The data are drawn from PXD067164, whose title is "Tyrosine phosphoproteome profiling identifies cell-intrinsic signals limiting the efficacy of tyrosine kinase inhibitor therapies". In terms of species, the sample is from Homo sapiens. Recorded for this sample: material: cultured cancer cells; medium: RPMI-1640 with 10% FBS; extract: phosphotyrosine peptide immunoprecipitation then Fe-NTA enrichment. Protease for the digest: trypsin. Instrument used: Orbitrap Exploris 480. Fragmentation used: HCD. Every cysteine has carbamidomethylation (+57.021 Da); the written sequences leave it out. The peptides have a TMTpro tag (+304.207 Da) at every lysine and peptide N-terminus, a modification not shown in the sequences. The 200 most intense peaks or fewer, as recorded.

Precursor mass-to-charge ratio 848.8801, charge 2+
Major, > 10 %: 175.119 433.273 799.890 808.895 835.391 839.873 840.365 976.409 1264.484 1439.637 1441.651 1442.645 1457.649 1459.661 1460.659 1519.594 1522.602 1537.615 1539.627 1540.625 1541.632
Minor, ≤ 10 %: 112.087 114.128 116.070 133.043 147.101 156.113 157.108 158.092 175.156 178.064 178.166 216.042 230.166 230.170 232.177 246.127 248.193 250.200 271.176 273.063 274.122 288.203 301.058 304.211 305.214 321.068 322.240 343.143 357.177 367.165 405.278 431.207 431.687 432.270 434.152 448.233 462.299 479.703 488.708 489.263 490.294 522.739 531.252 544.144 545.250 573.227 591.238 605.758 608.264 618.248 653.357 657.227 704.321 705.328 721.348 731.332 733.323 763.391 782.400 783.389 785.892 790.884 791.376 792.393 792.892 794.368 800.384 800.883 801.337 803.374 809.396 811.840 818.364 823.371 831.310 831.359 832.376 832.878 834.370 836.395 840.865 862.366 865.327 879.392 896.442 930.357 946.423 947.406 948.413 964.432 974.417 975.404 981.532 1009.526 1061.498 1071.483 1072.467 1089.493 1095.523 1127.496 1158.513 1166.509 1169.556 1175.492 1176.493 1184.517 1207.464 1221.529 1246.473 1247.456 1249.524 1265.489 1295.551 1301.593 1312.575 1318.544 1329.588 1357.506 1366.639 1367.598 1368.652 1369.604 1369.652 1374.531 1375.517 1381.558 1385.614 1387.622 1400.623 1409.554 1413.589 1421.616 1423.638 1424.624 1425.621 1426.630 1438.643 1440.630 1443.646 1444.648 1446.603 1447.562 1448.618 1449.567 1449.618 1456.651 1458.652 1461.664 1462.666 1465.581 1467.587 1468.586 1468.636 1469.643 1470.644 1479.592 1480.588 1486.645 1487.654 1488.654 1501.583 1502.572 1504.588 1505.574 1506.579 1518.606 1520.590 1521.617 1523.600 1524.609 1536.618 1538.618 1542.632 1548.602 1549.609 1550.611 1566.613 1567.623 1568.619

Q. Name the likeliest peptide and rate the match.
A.
1. QGY(+79.97)ENLCCLR | 0.99

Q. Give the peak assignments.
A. 112.087 is imm. R-NH3, 133.043 is imm. C(cam), 157.108 is y1-H2O, 158.092 is y1-NH3, 175.119 is y1, 216.042 is imm. Y(ph), 271.176 is y2-NH3, 288.203 is y2, 305.214 is tag ion, 357.177 is int. ENL, 405.278 is a1, 431.207 is y3-NH3, 433.273 is b1, 434.152 is int. LCC, 448.233 is y3, 462.299 is a2, 490.294 is b2, 544.144 is int. GY(+79.97)EN, 591.238 is y4-NH3, 608.264 is y4, 704.321 is y5-NH3, 705.328 is a3, 721.348 is y5, 733.323 is b3, 799.890 is parent-H3PO4++, 800.384 is parent-H3PO4++ isotope, 800.883 is parent-H3PO4++ 2nd isotope, 818.364 is y6-NH3, 834.370 is a4, 835.391 is y6, 836.395 is y6 isotope, 839.873 is parent-H2O++, 862.366 is b4, 946.423 is y7-H2O, 947.406 is y7-NH3, 948.413 is a5, 964.432 is y7, 976.409 is b5, 1061.498 is a6, 1071.483 is b6-H2O, 1072.467 is b6-NH3, 1089.493 is b6, 1207.464 is y8, 1221.529 is a7, 1246.473 is y9-H2O, 1247.456 is y9-NH3, 1249.524 is b7, 1264.484 is y9, 1265.489 is y9 isotope, 1381.558 is a8, 1409.554 is b8

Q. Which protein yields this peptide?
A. Protein BUD31 homolog (BUD31, P41223), residues 95 to 104.

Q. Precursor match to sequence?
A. +1.3 ppm, based on a calculated m/z of 848.8790.

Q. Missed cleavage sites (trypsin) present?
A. None present.